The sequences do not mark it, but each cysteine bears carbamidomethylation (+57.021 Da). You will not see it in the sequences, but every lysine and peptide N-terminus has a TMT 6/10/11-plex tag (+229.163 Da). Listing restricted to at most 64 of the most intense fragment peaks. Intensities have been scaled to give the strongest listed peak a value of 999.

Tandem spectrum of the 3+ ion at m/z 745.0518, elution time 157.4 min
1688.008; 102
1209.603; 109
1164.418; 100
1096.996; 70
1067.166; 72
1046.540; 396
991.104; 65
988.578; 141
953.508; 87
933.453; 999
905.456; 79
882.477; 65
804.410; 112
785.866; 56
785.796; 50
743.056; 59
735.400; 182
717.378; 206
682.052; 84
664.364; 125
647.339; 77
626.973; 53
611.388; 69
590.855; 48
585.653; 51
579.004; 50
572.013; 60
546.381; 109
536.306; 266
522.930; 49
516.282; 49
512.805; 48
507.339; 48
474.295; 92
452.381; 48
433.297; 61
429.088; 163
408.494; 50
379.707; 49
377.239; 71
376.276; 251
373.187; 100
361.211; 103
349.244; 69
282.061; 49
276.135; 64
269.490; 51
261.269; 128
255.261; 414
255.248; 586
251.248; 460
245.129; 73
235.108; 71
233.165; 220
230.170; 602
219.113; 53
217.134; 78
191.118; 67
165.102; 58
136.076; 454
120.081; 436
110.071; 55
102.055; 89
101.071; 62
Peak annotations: {"Imm-Q": 101.071, "Imm-E": 102.055, "Imm-F": 120.081, "Imm-Y": 136.076, "int AF-CO": 191.118, "int AF": 219.113, "tag ion": 230.170, "int YA": 235.108, "b1": 361.211, "y1": 376.276, "b2": 474.295, "y2": 536.306, "y3-NH3": 647.339, "y3": 664.364, "b4": 717.378, "y4": 735.400, "b5": 804.410, "y5": 882.477, "a6": 905.456, "b6": 933.453, "y6": 953.508, "b7": 1046.540, "b8": 1209.603}
Candidate: MLQDSELYAAFAQCK, confident, 99%
Mods: only the fixed ones
Formula: C93[13C]8H159N21[15N]2O29S2
Mass error: +0.5 ppm
Matched intensity: 54%
Cleavages seen: 13 of 14
Precursor neutral mass: 2232.134 Da
Cleavage: one end was not made by the enzyme
Residues the ladder does not order: Q3-D4

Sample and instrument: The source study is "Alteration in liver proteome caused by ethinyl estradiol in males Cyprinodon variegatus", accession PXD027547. The origin of the sample is Cyprinodon variegatus. Proteins were digested with trypsin. The peptides were measured on LTQ Orbitrap Elite.